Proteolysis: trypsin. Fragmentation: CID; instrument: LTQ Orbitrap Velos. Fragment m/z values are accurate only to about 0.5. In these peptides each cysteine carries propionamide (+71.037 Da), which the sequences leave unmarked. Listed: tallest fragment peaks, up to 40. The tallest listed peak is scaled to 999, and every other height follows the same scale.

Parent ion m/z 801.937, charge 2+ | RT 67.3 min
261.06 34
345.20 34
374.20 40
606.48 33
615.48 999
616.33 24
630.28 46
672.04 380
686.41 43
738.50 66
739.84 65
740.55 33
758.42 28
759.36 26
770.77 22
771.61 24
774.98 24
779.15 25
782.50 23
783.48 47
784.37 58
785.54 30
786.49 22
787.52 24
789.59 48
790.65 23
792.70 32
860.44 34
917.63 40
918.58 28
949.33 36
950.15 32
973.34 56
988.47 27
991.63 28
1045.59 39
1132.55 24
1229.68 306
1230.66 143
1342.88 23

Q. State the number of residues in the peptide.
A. Number of residues: 15.

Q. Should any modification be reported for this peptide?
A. No reportable modification.

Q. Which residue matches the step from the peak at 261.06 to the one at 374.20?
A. The difference is 113.14, which corresponds to leucine or isoleucine (L/I), residue mass 113.08.

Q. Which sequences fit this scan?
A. FLLPSGAICGLDGIR
Posterior probability: 99%

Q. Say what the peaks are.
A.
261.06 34 b2
345.20 34 y3
374.20 40 b3
606.48 33 ?
615.48 999 b6 or y12++
616.33 24 ?
630.28 46 y6
672.04 380 y13++
686.41 43 b7
738.50 66 ?
739.84 65 ?
740.55 33 ?
758.42 28 ?
759.36 26 ?
770.77 22 ?
771.61 24 ?
774.98 24 ?
779.15 25 ?
782.50 23 ?
783.48 47 ?
784.37 58 ?
785.54 30 ?
786.49 22 ?
787.52 24 y7-NH3
789.59 48 ?
790.65 23 ?
792.70 32 ?
860.44 34 ?
917.63 40 y8
918.58 28 y8 iso1
949.33 36 ?
950.15 32 ?
973.34 56 b9
988.47 27 y9
991.63 28 ?
1045.59 39 y10
1132.55 24 y11
1229.68 306 y12
1230.66 143 y12 iso1
1342.88 23 y13

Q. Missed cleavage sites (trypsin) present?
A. None present.